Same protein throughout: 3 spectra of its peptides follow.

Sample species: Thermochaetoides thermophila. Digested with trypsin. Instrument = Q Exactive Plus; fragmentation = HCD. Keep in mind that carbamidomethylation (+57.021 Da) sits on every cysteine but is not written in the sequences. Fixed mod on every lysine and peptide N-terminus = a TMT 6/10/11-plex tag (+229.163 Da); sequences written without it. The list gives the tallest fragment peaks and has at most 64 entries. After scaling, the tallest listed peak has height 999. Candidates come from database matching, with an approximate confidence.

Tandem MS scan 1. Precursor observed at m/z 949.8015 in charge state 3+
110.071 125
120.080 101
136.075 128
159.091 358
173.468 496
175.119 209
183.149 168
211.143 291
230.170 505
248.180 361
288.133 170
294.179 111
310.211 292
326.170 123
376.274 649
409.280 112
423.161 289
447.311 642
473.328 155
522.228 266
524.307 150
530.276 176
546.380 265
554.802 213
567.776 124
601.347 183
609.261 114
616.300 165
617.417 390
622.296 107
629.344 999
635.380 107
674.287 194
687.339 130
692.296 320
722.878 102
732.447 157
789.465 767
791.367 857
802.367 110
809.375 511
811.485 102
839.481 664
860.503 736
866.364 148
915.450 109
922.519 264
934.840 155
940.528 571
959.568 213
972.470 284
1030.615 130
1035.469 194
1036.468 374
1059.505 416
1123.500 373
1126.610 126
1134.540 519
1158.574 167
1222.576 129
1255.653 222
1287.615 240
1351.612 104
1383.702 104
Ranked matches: {"ADNVPITWEQIEVSGLDEGM(ox)TAAR": "firm, 99%"}
Peaks accounted for:
ion	m/z
b4	629.344
b6	839.481
b7	940.528
tag ion	230.170
y11-CH4SO	1059.505
y10	1036.468
y11	1123.500
imm. W	159.091
internal-VPI	310.211
y10-CH4SO	972.470
b7-H2O	922.519
y13-CH4SO	1287.615
b9	1255.653
y1	175.119
a4	601.347
b3	530.276
y12-CH4SO	1158.574
y8	866.364
y7-CH4SO	687.339
y12	1222.576
b8	1126.610
y8-CH4SO	802.367
y9-CH4SO	915.450
y6	622.296
b10	1383.702
y13	1351.612
a6	811.485

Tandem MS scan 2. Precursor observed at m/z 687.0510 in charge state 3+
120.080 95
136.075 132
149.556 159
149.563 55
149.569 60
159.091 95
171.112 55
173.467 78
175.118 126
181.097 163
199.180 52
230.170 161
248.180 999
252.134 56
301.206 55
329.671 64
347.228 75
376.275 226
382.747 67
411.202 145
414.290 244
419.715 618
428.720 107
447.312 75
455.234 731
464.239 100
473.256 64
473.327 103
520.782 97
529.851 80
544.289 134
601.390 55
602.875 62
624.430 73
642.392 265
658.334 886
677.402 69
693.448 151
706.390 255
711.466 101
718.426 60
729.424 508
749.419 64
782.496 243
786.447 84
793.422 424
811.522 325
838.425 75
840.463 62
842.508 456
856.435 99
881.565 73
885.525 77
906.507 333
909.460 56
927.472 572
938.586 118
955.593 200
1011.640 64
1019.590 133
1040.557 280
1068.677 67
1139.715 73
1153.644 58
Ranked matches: {"DQANPTALLLSGTM(ox)LLR": "firm, 99%"}
Peaks accounted for:
ion	m/z
b4	658.334
b7	927.472
y7-CH4SO	729.424
y8-CH4SO	842.508
y7	793.422
y8	906.507
b8	1040.557
y6-CH4SO	642.392
y6	706.390
y9-CH4SO	955.593
tag ion	230.170
b3	544.289
y9	1019.590
y1	175.118
b6	856.435
b6-H2O	838.425
y11-CH4SO	1139.715
y10-CH4SO	1068.677
b2	473.256
y14-H2O 2+	749.419
b9	1153.644
b7-H2O	909.460

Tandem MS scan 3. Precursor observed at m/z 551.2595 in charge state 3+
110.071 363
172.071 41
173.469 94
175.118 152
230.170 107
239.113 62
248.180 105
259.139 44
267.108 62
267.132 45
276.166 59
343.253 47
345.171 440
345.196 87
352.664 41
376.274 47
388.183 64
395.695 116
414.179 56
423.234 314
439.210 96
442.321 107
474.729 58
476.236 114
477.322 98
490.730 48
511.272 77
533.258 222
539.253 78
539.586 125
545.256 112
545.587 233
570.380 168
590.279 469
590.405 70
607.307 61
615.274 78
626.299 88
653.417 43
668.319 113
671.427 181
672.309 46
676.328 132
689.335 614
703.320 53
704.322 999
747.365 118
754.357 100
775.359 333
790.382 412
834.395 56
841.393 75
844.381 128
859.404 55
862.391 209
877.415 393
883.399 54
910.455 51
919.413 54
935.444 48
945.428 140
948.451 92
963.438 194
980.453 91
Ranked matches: {"DMGGNASTHEFTR": "firm, 99%"}
Peaks accounted for:
ion	m/z
b5	704.322
y5	689.335
b4	590.279
y5 2+	345.171
y6	790.382
y7	877.415
imm. H	110.071
b6	775.359
y3	423.234
prec-NH3 3+	545.587
b3	533.258
b7	862.391
b8	963.438
y1	175.118
b8-H2O	945.428
a5	676.328
b7-H2O	844.381
a6	747.365
y6 2+	395.695
b2	476.236
prec-H2O 3+	545.256
tag ion	230.170
y7 2+	439.210
y8	948.451
b1	345.196
b10 2+	615.274
internal-TH	239.113
internal-HE	267.108
y2	276.166
y8 2+	474.729
a7	834.395
internal-HEF	414.179
y7-H2O	859.404
a8	935.444
y5-NH3	672.309
y2-NH3	259.139
internal-GN	172.071

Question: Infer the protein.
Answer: Isocitrate dehydrogenase [NAD] subunit 1, mitochondrial (CTHT_0055800, G0SC38, Chaetomium thermophilum).

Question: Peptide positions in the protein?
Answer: ADNVPITWEQIEVSGLDEGMTAAR (79-102), DQANPTALLLSGTMLLR (327-343), DMGGNASTHEFTR (371-383).

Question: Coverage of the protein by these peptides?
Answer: 14% (54 of 393 residues).